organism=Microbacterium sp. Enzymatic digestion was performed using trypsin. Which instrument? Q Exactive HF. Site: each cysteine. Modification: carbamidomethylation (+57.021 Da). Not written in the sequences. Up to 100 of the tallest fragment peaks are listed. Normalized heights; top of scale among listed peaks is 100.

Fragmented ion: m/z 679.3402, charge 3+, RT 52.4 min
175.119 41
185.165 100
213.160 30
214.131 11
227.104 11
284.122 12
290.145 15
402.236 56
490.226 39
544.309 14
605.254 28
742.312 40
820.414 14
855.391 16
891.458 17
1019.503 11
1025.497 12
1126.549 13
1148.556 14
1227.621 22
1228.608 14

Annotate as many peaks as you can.
  185.17 a2
  175.12 y1
  742.31 y6
  490.23 y4
  213.16 b2
  605.25 y5
  855.39 y7
  290.15 y2
  1126.55 y10
  1025.50 y9

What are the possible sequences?
1) IVDSVTGHTTAVLHDAEDR, probability 99%
Probable co-eluting peptide: LPEQAFEAAPGTK (2+), giving y4 402.24, y6 544.31, y9 891.46, y11 1148.56